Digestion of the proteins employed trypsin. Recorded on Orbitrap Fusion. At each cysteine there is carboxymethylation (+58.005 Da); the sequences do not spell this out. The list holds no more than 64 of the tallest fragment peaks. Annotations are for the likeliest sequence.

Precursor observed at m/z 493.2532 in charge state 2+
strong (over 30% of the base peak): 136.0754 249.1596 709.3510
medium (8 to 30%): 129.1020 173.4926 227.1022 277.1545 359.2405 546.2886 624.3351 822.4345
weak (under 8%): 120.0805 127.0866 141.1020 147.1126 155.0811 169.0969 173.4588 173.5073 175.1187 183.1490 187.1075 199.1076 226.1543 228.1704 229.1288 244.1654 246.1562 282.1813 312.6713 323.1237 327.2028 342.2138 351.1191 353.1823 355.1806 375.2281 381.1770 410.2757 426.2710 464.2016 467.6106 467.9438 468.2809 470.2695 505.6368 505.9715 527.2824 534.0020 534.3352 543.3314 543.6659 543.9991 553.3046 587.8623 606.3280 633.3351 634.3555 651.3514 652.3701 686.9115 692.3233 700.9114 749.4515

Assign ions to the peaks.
[(129.1020, "y1-H2O"), (136.0754, "imm. Y"), (147.1126, "y1"), (249.1596, "a2"), (277.1545, "b2"), (355.1806, "y6²⁺"), (546.2886, "y5"), (692.3233, "y6-NH3"), (709.3510, "y6"), (822.4345, "y7")]

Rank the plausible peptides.
YIYDNVAK [highly likely]

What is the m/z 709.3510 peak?
The signal at m/z 709.3510 is annotated y6: the last 6 residues (YDNVAK), charge 1+.

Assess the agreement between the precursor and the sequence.
Theoretical m/z = 493.2531, thus error = +0.2 ppm.

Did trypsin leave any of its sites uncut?
Zero missed sites.